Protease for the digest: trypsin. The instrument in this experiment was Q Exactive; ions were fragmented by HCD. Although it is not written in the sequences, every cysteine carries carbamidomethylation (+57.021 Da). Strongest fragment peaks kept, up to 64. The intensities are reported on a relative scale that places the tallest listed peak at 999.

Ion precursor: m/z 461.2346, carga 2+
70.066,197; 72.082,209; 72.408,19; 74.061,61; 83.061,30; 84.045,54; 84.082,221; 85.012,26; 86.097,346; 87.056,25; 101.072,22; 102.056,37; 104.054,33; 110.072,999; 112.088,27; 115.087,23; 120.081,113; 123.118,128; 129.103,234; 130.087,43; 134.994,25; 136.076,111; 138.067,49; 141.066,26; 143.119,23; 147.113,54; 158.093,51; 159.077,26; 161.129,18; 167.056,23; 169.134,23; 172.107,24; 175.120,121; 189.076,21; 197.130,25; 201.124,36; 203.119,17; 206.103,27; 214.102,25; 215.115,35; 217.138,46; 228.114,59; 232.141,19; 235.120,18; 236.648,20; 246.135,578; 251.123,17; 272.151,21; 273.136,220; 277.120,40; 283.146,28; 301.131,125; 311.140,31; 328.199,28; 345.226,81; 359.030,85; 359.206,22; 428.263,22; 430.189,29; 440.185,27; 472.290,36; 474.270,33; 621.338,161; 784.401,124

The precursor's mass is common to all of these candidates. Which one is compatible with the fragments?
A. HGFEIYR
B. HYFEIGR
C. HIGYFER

Chosen: B (HYFEIGR). Matched b and y ions by option: 2 for A, 7 for B and 2 for C.

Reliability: high
Assigned peaks:
84.05,E-H2O immonium
86.10,L/I immonium
102.06,E immonium
110.07,H immonium
112.09,R-NH3 immonium
120.08,F immonium
136.08,Y immonium
158.09,y1-NH3
175.12,y1
215.12,y2-NH3
232.14,y2
273.14,a2
277.12,internal FE
283.15,internal YF-CO
301.13,b2
311.14,internal YF
328.20,y3-NH3
345.23,y3
430.19,b3-H2O
440.19,internal YFE
474.27,y4
621.34,y5
784.40,y6